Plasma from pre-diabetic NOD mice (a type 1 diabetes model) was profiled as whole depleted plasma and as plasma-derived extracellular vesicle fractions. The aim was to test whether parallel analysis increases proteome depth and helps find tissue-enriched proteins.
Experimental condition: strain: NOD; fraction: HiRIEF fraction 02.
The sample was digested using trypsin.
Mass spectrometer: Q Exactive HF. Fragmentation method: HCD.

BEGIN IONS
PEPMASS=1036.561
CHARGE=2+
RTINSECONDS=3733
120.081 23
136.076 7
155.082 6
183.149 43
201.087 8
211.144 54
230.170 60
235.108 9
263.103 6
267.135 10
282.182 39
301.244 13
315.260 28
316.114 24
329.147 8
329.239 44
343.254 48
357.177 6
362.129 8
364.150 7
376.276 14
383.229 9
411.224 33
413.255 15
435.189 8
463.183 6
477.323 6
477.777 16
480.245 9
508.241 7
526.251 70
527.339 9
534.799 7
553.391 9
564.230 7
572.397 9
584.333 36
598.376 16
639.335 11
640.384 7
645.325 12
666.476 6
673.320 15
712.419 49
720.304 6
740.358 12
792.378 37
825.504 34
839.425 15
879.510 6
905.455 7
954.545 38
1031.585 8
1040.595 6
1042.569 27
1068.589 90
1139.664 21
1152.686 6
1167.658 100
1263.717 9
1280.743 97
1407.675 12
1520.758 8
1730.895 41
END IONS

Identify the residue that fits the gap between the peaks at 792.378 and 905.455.
The separation is 113.077, consistent with leucine or isoleucine (L/I) at residue mass 113.084.

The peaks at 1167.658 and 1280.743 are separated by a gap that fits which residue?
Delta = 113.085; match: leucine or isoleucine (L/I) (residue mass 113.084).

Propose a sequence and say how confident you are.
- [+229.1629]-VPTANLENVLPLAEDFT: high

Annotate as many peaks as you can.
120.08 (Imm-F) | 183.15 (int LP-CO) | 201.09 (int AE) | 211.14 (int LP) | 230.17 (whole tag) | 235.11 (int DF-CO) | 263.10 (int DF) | 267.14 (y2) | 282.18 (int PLA) | 301.24 (a1) | 316.11 (int AED) | 329.24 (b1) | 357.18 (int NLE) | 364.15 (y3-H2O) | 411.22 (int PLAE) | 463.18 (int AEDF) | 526.25 (int PLAED) | 527.34 (b3) | 564.23 (y5-H2O) | 598.38 (b4) | 673.32 (int PLAEDF) | 712.42 (b5) | 792.38 (y7) | 825.50 (b6) | 905.46 (y8) | 954.55 (b7) | 1040.60 (a8) | 1068.59 (b8) | 1139.66 (a9) | 1167.66 (b9) | 1263.72 (b10-NH3) | 1280.74 (b10)

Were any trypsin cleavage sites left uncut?
None were missed.

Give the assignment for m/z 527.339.
m/z 527.339 is assigned as b3, that is, the first 3 residues (VPT), charge 1+.

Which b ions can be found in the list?
b1, b3, b4, b5, b6, b7, b8, b9 and b10.

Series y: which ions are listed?
y2, y7 and y8.